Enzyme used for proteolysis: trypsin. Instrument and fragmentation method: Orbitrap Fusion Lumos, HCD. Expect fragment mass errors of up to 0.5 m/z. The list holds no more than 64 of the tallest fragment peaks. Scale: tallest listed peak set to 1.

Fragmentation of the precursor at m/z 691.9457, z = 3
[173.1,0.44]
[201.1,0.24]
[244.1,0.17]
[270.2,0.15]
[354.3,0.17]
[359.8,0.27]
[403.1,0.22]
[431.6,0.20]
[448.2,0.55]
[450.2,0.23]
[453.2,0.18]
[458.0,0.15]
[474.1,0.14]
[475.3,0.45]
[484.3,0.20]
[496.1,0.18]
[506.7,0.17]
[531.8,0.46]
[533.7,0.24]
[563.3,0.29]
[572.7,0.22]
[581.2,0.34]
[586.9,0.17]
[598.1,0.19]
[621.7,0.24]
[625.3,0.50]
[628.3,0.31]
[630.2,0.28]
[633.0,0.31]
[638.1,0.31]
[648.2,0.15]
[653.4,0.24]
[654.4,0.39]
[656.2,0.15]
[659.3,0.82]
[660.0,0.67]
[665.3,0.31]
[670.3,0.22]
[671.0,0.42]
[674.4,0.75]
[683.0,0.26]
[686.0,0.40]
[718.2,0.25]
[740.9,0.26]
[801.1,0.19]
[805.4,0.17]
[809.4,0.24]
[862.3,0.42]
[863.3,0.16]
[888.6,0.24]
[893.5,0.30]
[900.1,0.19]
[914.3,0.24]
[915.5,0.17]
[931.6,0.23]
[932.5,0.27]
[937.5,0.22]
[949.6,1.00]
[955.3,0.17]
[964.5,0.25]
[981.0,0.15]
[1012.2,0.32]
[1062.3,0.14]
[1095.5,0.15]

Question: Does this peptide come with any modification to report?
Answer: Yes, it is modified: phosphorylation on S6 and oxidation on M7.

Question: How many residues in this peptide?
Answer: Its length is 19 residues.

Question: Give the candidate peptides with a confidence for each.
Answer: LSSAHS(+79.97)M(+15.99)SDLSGSHMSSEK
Confidence: 0.85
Alternative assignments: LSSAHSM(+15.99)S(+79.97)DLSGSHMSSEK (confidence 0.15)

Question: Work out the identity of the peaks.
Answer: 173.1 a(2) | 201.1 b(2) | 270.2 b(3)-H2O | 359.8 y(6)²⁺ | 403.1 y(7)²⁺ | 431.6 y(8)²⁺ | 450.2 y(4) | 458.0 b(9)-H3PO4²⁺ | 475.3 y(9)²⁺ | 496.1 b(5) | 506.7 b(9)²⁺ | 531.8 y(10)²⁺ | 563.3 b(10)²⁺ or y(5)-H2O | 572.7 y(15)³⁺ | 581.2 y(5) | 625.3 y(17)³⁺ | 633.0 y(12)²⁺ | 654.4 y(18)³⁺ | 659.3 precursor-H3PO4³⁺ | 686.0 precursor-H2O³⁺ | 718.2 y(6) | 740.9 y(14)-H3PO4²⁺ | 805.4 y(7) | 809.4 y(15)-H3PO4²⁺ | 862.3 y(8) | 863.3 y(8) M+1 | 888.6 y(17)-H3PO4²⁺ | 900.1 b(17)²⁺ | 914.3 b(9)-H3PO4 | 937.5 y(17)²⁺ | 949.6 y(9) | 955.3 b(18)-H2O²⁺ | 964.5 b(18)²⁺ | 981.0 y(18)²⁺ | 1012.2 b(9) | 1062.3 y(10)

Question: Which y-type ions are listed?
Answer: y4, y5, y6, y7, y8, y9, y10, y12, y15, y17 and y18.